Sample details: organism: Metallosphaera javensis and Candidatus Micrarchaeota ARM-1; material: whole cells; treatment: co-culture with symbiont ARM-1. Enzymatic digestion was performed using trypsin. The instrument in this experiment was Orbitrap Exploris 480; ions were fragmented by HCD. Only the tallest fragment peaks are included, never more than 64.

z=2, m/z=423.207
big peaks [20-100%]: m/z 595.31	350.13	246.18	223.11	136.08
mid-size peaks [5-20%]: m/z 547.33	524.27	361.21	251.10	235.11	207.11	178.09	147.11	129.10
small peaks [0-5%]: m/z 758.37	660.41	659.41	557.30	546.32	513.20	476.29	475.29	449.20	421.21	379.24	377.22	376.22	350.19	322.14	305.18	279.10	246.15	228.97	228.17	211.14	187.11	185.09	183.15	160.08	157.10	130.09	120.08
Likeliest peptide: SYAYDVK
Conf.: 99%
Cleavages seen: 6 of 6; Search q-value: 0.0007
Matched peaks:
y1: 147.11
y2: 246.18
y3: 361.21
y4: 524.27
y5: 595.31
y6: 758.37
b2: 251.10
b3: 322.14
y1-H2O: 129.10
y1-NH3: 130.09
y2-H2O: 228.17
a2: 223.11
internal YA-CO: 207.11
internal YA: 235.11
internal YD: 279.10
internal AYD: 350.13
internal AYDV: 449.20
internal YAYD: 513.20
imm(Y): 136.08
Looks chimeric with: SPLAVASAK (2+, m/z 422.25): b2 185.09, y3 305.18, y4 376.22, y6 546.32, y7 659.41